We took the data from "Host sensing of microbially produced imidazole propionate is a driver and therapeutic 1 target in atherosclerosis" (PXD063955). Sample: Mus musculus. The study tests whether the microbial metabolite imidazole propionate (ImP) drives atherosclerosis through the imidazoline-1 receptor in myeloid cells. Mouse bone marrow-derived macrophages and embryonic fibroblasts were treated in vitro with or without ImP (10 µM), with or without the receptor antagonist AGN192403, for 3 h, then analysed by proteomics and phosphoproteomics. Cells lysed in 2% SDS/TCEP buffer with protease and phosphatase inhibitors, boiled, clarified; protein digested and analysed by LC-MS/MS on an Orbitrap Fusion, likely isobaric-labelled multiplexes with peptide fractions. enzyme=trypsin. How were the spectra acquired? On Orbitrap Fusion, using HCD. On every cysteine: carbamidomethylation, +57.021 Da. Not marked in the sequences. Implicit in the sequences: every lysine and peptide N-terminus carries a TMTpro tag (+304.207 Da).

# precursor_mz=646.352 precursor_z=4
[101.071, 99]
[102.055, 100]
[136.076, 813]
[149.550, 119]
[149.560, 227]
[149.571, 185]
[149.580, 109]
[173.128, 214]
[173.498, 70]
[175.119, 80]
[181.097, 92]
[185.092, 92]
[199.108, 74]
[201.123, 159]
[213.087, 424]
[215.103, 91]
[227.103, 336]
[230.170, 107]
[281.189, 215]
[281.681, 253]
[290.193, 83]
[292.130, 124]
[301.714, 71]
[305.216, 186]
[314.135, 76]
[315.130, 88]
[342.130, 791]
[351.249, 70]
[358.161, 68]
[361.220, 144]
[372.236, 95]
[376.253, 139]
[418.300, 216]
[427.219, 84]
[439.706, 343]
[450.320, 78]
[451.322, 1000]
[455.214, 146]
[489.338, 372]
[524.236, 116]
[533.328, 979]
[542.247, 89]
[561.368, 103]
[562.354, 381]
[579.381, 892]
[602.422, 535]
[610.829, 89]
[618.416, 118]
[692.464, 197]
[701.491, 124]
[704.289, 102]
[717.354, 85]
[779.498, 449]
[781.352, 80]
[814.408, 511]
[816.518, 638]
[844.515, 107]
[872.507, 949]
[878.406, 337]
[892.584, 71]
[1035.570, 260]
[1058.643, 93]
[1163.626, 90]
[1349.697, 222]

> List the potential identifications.
IDLPEYQGEPDEISIQK
How sure: 0.99

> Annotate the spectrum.
- immonium Q, 101.071
- immonium E, 102.055
- immonium Y, 136.076
- IS-CO internal, 173.128
- PD-CO internal, 185.092
- PE-CO internal, 199.108
- IS internal, 201.123
- PD internal, 213.087
- PE internal, 227.103
- y2-NH3++, 281.681
- y2++, 290.193
- YQ internal, 292.130
- whole tag, 305.216
- QGE internal, 315.130
- EPD internal, 342.130
- DEI internal, 358.161
- b1, 418.300
- y1, 451.322
- DLPE internal, 455.214
- b2, 533.328
- PDEIS internal, 542.247
- y2-H2O, 561.368
- y2-NH3, 562.354
- y2, 579.381
- a3, 618.416
- y3, 692.464
- PEYQGE internal, 704.289
- y4, 779.498
- a5, 844.515
- b5, 872.507
- y5, 892.584
- b6, 1035.570
- b7, 1163.626
- b9, 1349.697
Probably co-isolated: AILVDLEPGTM[Oxidation]DSVR [z=3] - y1 175.119, y3 361.220, b2 489.338, b3 602.422, b4 701.491, y7 781.352, b5 816.518, y8 878.406, b7 1058.643